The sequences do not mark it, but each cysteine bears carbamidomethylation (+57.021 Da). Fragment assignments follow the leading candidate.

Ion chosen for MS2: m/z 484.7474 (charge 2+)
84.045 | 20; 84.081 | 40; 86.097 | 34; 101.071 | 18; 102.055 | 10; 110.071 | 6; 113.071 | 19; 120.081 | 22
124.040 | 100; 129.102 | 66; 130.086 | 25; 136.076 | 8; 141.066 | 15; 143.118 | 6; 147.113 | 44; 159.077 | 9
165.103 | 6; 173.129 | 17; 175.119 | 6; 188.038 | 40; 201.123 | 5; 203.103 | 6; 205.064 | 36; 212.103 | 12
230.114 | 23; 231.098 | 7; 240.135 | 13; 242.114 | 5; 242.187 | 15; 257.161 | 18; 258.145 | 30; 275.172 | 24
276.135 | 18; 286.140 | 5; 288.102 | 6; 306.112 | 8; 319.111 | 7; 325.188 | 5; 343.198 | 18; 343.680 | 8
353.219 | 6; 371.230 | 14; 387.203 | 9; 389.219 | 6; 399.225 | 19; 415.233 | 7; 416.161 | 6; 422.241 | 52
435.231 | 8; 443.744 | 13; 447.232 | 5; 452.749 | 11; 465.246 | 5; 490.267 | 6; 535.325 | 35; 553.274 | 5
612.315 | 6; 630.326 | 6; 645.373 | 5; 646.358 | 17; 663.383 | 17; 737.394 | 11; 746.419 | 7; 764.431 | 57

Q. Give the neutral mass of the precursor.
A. Subtract 1.00728 from the m/z and multiply the result by 2: 967.480 Da.

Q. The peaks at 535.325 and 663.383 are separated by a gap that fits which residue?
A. Difference 128.058, in line with glutamine (Q) (residue mass 128.059).

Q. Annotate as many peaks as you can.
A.
m/z 147.113: y1 +K
m/z 275.172: y2 +Q
m/z 422.241: y3 +F
m/z 535.325: y4 +I
m/z 663.383: y5 +Q
m/z 764.431: y6 +T
m/z 205.064: b2 +GM[Oxidation]
m/z 306.112: b3 +T
m/z 129.102: y1-H2O
m/z 130.086: y1-NH3
m/z 257.161: y2-H2O
m/z 258.145: y2-NH3
m/z 646.358: y5-NH3
m/z 746.419: y6-H2O
m/z 447.232: y7-H2O++
m/z 141.066: b2-CH4SO
m/z 242.114: b3-CH4SO
m/z 288.102: b3-H2O
m/z 416.161: b4-H2O
m/z 630.326: b6-CH4SO
m/z 452.749: prec-CH4SO++
m/z 325.188: internal TQI-H2O
m/z 343.198: internal TQI
m/z 389.219: internal QIF
m/z 490.267: internal TQIF
m/z 84.045: imm(Q-NH3)
m/z 84.081: imm(K-NH3)
m/z 86.097: imm(L/I)
m/z 101.071: imm(Q)
m/z 120.081: imm(F)

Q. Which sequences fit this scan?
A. GM[Oxidation]TQIFQK
Reliability: near certain

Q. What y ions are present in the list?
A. y1, y2, y3, y4, y5 and y6.